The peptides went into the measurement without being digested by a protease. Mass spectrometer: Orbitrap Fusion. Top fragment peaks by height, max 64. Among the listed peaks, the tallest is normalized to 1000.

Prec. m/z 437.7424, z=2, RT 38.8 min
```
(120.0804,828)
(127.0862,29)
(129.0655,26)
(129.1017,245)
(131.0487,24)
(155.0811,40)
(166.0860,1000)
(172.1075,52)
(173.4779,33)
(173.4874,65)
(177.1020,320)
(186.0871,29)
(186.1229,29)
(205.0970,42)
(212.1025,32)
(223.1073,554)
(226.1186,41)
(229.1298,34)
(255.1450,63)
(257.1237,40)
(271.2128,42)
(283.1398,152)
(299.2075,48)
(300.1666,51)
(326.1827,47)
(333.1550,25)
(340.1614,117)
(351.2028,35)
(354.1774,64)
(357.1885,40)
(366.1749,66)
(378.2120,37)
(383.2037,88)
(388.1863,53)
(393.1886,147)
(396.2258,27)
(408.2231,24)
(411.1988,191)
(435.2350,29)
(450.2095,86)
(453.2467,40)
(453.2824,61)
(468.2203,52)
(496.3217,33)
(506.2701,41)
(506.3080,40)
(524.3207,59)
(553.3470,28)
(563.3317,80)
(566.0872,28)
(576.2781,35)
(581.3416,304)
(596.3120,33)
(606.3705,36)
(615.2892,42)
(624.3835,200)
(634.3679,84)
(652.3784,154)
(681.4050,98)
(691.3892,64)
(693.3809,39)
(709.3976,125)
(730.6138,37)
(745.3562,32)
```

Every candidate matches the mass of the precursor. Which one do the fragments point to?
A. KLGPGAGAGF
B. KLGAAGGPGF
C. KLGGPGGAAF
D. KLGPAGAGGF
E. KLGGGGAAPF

A = KLGPGAGAGF. Match counts for b and y ions: 9 for A, 6 for B, 5 for C, 7 for D and 4 for E.

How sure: 0.99
Fragment ions: imm. F 120.0804 | internal GP-28 127.0862 | internal GA 129.0655 | internal GP 155.0811 | y1 166.0860 | internal GAG 186.0871 | y2-18 205.0970 | internal GPG 212.1025 | y2 223.1073 | internal PGA 226.1186 | internal GAGA 257.1237 | a3 271.2128 | internal GPGA 283.1398 | b3 299.2075 | y4-18 333.1550 | internal PGAGA 354.1774 | internal PGAGAG 411.1988 | b5 453.2824 | a6 496.3217 | b6-18 506.3080 | b6 524.3207 | a7 553.3470 | b7-18 563.3317 | y7 576.2781 | b7 581.3416 | a8 624.3835 | b8-18 634.3679 | b8 652.3784 | a9 681.4050 | b9-18 691.3892 | b9 709.3976